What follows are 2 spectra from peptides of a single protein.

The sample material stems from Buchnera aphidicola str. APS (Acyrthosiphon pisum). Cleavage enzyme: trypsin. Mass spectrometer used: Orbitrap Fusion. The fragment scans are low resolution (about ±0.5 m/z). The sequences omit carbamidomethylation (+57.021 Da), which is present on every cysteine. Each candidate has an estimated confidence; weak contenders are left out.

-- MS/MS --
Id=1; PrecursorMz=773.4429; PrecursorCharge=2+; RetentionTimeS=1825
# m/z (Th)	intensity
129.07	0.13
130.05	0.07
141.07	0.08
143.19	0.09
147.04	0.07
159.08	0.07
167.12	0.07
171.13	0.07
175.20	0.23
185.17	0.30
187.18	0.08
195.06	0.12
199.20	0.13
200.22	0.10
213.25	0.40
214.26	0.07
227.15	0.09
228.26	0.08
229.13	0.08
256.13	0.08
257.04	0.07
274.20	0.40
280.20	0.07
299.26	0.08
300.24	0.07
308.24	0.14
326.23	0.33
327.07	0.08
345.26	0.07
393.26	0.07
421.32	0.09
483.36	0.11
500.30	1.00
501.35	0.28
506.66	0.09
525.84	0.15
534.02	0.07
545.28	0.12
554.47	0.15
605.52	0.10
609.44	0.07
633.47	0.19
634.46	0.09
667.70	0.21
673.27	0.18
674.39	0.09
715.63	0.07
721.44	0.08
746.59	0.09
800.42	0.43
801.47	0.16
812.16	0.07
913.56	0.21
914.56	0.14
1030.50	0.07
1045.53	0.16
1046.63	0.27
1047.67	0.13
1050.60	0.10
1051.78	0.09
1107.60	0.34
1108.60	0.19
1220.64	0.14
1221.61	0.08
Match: VILIGHLGQDPEVR - confident
Peak labels: {"y1": 175.20, "a2": 185.17, "b2": 213.25, "y2-H2O": 256.13, "y2": 274.20, "b3-H2O": 308.24, "b3": 326.23, "b4-H2O": 421.32, "y4-NH3": 483.36, "y4": 500.30, "y4 isotope": 501.35, "y9^2": 525.84, "y10^2": 554.47, "a6": 605.52, "b6": 633.47, "b6 isotope": 634.46, "y12^2": 667.70, "b7": 746.59, "y7": 800.42, "y7 isotope": 801.47, "y8 or b9-H2O": 913.56, "b10": 1046.63, "b10 isotope": 1047.67, "y9": 1050.60, "y10": 1107.60, "y10 isotope": 1108.60, "y11": 1220.64, "y11 isotope": 1221.61}

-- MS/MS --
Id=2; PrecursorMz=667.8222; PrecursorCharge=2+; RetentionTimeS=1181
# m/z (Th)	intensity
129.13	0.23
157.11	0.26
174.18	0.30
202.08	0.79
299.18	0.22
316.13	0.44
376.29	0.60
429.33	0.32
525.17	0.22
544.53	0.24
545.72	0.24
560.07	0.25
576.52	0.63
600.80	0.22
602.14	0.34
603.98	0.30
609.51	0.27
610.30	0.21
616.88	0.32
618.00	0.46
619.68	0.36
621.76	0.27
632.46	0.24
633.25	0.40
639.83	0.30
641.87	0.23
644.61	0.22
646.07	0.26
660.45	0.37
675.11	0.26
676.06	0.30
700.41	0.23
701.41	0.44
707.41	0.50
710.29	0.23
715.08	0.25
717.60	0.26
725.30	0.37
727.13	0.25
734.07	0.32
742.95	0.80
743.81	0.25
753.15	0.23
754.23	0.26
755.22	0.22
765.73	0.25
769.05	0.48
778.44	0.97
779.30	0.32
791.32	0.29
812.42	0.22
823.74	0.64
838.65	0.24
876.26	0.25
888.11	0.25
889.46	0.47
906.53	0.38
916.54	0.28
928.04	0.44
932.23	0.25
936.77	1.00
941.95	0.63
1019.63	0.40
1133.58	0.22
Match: NSNLQAMTVNDK - confident
Peak labels: {"y1-H2O": 129.13, "a2": 174.18, "b2": 202.08, "b3-NH3": 299.18, "b3": 316.13, "y3": 376.29, "b4": 429.33, "y5": 576.52, "y6": 707.41, "y7": 778.44, "y7 isotope": 779.30, "y8": 906.53, "y9": 1019.63, "y10": 1133.58}

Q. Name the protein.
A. Single-stranded DNA-binding protein (ssb, P57610).

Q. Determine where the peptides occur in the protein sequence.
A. VILIGHLGQDPEVR (9-22), NSNLQAMTVNDK (117-128).

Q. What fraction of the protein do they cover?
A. Residue count: 26 covered of 171 total (15%).